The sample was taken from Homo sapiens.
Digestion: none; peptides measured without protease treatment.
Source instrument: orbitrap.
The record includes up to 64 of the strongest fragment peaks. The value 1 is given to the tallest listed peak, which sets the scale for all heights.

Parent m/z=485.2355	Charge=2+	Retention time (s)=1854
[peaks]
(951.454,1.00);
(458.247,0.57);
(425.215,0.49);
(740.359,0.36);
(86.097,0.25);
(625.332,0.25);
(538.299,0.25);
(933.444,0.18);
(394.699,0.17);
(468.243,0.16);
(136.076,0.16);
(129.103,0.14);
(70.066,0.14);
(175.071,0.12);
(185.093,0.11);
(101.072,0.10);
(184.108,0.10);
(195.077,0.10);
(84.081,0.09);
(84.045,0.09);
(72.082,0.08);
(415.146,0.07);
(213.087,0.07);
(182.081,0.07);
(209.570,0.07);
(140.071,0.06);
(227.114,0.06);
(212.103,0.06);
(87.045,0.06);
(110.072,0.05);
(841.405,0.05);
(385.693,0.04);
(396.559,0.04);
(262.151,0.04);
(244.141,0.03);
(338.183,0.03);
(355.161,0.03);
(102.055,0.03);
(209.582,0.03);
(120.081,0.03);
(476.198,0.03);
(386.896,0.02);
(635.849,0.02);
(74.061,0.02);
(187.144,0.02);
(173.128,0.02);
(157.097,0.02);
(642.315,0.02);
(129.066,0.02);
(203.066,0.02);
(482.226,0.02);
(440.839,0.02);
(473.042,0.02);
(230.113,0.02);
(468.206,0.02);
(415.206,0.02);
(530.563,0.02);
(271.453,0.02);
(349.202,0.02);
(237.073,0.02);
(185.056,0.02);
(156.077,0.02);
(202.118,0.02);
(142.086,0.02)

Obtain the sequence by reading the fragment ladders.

The precursor ion (m/z 485.2355, charge 2+) has a neutral mass of 968.456 Da.

y series, read from the C-terminus, starting from water plus a proton (19.018):
y1 182.081: +163.063 = Y
y2 338.183: +156.102 = R
y3 425.215: +87.032 = S
y4 538.299: +113.084 = L/I
y5 625.332: +87.033 = S
y6 740.359: +115.027 = D
y7 841.405: +101.046 = T
From the final y ion to the full peptide (MH+): 128.06 = Q

Peptide matched to the spectrum: QTDSISRY, computed mass 968.456 Da. The steps do not tell L from I, so the letters chosen there are not shown by the ladders.

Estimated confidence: confident, 99%
Peak labels: {"y1": 182.081, "y2": 338.183, "y3": 425.215, "y4": 538.299, "y5": 625.332, "y6": 740.359, "y7": 841.405, "b2": 230.113, "b7++": 394.699, "b2-H2O": 212.103, "b2-NH3": 213.087, "b4-NH3": 415.146, "b7-H2O++": 385.693, "a1": 101.072, "a2": 202.118, "imm T": 74.061, "imm Q-NH3": 84.045, "imm L/I": 86.097, "imm Y": 136.076}